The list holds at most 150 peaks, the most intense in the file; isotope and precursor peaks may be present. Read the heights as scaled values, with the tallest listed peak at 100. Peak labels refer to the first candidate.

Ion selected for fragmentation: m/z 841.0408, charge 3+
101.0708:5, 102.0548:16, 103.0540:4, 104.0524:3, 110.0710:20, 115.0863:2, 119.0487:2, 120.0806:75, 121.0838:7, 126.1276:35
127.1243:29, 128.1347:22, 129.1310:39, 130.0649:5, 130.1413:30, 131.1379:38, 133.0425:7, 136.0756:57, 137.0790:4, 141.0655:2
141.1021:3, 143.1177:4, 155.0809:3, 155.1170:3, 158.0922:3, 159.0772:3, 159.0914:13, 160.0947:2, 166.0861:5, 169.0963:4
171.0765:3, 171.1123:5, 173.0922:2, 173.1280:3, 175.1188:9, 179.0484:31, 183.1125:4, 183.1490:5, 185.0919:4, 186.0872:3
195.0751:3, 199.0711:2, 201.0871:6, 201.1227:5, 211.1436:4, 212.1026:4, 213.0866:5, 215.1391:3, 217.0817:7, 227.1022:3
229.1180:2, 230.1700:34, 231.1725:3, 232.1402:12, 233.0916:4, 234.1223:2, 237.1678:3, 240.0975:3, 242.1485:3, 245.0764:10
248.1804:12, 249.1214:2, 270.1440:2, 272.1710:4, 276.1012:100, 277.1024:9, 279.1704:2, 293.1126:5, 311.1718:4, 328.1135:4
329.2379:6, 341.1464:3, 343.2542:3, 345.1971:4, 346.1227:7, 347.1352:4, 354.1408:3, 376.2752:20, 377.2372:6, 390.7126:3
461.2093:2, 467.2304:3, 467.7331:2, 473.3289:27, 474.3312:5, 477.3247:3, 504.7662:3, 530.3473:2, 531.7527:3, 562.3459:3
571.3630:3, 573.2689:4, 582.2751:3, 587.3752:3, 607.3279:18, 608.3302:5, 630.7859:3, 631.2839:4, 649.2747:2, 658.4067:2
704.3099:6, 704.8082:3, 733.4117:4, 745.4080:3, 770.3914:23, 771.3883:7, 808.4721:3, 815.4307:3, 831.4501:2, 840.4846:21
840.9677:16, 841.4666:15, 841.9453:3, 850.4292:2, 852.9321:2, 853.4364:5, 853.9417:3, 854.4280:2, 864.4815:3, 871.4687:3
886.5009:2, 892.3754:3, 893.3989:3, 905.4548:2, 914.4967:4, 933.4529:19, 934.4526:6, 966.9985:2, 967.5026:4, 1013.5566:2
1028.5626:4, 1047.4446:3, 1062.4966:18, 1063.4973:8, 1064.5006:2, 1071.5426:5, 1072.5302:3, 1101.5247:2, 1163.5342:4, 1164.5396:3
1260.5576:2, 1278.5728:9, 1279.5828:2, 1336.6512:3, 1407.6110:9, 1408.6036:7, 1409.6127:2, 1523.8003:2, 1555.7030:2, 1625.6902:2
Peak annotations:
  179.0484 y1
  276.1012 y2
  347.1352 y3
  329.2379 b1
  607.3279 b3
  770.3914 b4
  933.4529 b5
  1062.4966 b6
  1163.5342 b7
  1278.5728 b8
  1407.6110 b9
  1260.5576 b8-H2O
  905.4548 a5
  141.0655 internal SA-H2O
  141.1021 internal AP-CO
  143.1177 internal AV-CO
  159.0772 internal SA
  169.0963 internal AP
  171.1123 internal AV
  173.0922 internal AE-CO
  199.0711 internal TD-H2O
  201.0871 internal AE
  217.0817 internal TD
  242.1485 internal AVA
  245.0764 internal DE
  293.1126 internal YE
  328.1135 internal ETD-H2O
  346.1227 internal ETD
  102.0548 imm(E)
  120.0806 imm(F)
  133.0425 imm(C(cam))
  136.0756 imm(Y)
  230.1700 tag ion
  126.1276 reporter
  127.1243 reporter
  128.1347 reporter
  129.1310 reporter
  130.1413 reporter
  131.1379 reporter
  121.0838 imm(F) isotope
  137.0790 imm(Y) isotope
  231.1725 tag ion isotope
  277.1024 y2 isotope
  608.3302 b3 isotope
  771.3883 b4 isotope
  934.4526 b5 isotope
  1063.4973 b6 isotope
  1064.5006 b6 2nd isotope
  1164.5396 b7 isotope
  1279.5828 b8 isotope
  1408.6036 b9 isotope
  1409.6127 b9 2nd isotope
Call: (+229.16)-VYDYYETDEFAVAEYSAPC(+57.02) (confidence 0.99)
Modified residues: a TMT 6/10/11-plex tag on the N-terminus and carbamidomethylation on C19
Error: +4.9 ppm
Cleavages seen: 11 of 18
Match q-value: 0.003
Protein: Alpha-2-macroglobulin (A2M, Q7SIH1)
Location: 1485-1503
Taxon: Bos taurus
Observed mass: 2520.101 Da
Termini: one end was not made by the enzyme

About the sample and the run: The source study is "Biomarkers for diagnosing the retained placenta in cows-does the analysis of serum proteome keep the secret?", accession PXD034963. Biological source: Bos taurus. Sample details: material: serum; time: 12-24 h after calving; mixed groups: retained placenta and physiologic puerperium samples plus pooled internal standard. Digested with trypsin. Acquisition was done on Q Exactive.